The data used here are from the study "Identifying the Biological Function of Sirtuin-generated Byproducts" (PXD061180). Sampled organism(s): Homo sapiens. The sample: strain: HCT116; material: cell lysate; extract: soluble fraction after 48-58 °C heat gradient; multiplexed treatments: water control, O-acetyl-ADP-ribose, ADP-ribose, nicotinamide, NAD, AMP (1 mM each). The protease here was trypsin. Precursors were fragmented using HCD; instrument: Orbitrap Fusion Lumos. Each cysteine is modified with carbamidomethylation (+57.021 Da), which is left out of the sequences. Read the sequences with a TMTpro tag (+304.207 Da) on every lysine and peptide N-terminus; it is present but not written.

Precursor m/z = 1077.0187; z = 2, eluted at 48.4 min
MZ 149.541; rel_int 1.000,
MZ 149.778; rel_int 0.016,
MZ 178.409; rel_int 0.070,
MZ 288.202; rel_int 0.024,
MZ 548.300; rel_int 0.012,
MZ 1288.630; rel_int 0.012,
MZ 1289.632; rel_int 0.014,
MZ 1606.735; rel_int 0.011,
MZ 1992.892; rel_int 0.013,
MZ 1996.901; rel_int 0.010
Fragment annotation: y2 +LR 288.202, y12 1288.630, b3 +AGD 548.300, y12+i 1289.632
Rank 1: AGDMADAASPCSVVNDLR
Confidence: about even, 60%